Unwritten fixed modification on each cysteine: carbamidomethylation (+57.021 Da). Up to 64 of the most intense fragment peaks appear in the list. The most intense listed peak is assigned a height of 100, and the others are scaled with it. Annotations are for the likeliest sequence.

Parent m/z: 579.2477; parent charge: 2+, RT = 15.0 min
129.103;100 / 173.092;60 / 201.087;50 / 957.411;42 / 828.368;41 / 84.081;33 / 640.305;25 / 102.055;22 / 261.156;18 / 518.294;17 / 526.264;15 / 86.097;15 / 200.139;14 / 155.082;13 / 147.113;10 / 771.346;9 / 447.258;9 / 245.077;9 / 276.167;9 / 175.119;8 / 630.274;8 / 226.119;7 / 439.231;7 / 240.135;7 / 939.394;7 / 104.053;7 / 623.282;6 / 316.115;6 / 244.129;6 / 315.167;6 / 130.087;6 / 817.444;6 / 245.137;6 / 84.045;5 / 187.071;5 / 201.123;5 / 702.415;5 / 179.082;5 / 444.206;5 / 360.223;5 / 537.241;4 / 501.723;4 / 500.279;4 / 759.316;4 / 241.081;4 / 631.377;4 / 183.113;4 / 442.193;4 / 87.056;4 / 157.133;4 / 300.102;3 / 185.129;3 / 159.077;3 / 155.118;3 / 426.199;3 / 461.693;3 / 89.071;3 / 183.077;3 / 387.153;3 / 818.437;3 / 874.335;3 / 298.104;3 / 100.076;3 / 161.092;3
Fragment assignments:
- 84.045: imm(E-18)
- 87.056: imm(N)
- 102.055: imm(E)
- 104.053: imm(M)
- 159.077: EG-28 internal
- 173.092: a(2)
- 175.119: y(1)
- 183.077: b(2)-18
- 187.071: EG internal
- 201.087: b(2)
- 276.167: y(2)
- 298.104: EEG-18 internal
- 316.115: EEG internal
- 387.153: b(4)
- 439.231: y(3)
- 526.264: y(4)
- 623.282: y(5)-17
- 640.305: y(5)
- 771.346: y(6)
- 828.368: y(7)
- 939.394: y(8)-18
- 957.411: y(8)
Leading candidate: AEEGMNSYTR, confident, 99%
Mods: none
Molecular formula: C46H72N14O19S
Explained intensity: 47%
Cleavages seen: 8 of 9
From protein: 3,4-dihydroxyphenylacetate 2,3-dioxygenase (hpaD, A0A6L9JIJ2)
Position in protein: 193-202
Protein's organism: Photorhabdus laumondii
Neutral mass: 1156.481 Da
Order not shown by the fragments: A1-E2

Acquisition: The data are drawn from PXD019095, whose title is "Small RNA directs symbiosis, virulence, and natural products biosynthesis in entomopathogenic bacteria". In terms of species, the sample is from Photorhabdus laumondii. Cell pellets lysed in deoxycholate buffer, reduced with TCEP, alkylated with chloroacetamide, trypsin digested, desalted on C18 spin columns; nanoLC C18 30 min gradient on Q Exactive Plus, label-free quantification. Proteolytic enzyme: trypsin.